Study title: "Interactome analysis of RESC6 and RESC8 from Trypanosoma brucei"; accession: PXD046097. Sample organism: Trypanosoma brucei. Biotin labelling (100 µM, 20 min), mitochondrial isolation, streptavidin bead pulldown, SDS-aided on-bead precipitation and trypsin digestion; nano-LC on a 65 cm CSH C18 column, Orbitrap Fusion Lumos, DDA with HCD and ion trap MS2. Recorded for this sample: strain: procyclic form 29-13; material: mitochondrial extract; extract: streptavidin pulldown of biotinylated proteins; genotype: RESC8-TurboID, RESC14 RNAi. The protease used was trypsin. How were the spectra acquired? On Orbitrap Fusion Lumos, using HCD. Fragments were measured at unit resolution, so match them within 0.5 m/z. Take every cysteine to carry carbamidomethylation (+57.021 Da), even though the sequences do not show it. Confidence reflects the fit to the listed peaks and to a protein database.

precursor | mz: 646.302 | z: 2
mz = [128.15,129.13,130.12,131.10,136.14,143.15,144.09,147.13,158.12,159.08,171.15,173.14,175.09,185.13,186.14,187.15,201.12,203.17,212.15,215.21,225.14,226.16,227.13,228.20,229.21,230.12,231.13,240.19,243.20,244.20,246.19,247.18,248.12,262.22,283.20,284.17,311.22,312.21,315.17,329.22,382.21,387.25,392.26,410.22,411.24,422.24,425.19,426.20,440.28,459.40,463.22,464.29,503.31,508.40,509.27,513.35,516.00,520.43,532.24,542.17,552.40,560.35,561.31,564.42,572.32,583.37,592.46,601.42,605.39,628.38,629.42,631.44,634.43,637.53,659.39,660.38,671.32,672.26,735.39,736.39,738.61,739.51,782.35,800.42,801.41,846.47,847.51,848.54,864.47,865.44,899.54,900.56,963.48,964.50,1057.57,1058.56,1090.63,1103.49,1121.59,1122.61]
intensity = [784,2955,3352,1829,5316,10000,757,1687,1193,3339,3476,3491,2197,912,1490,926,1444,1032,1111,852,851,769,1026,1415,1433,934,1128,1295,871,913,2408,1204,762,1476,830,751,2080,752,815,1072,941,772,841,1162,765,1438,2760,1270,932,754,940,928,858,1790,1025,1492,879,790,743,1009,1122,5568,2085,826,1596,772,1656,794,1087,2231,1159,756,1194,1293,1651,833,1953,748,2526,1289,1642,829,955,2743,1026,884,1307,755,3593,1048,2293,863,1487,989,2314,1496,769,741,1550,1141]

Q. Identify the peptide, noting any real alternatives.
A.
1. GLGTVEYM(+15.99)YDK: secure

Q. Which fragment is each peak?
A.
  129.13 y1-H2O
  130.12 y1-NH3
  136.14 Y immonium
  143.15 a2
  147.13 y1
  171.15 b2
  228.20 b3
  244.20 y2-H2O
  262.22 y2
  311.22 b4-H2O
  329.22 b4
  410.22 b5-H2O
  425.19 y3
  572.32 y4
  637.53 prec-H2O 2+
  735.39 y5
  736.39 y5 isotope
  864.47 y6
  865.44 y6 isotope
  963.48 y7
  964.50 y7 isotope
  1103.49 y9-H2O
  1121.59 y9
  1122.61 y9 isotope

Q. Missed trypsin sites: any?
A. No missed cleavages.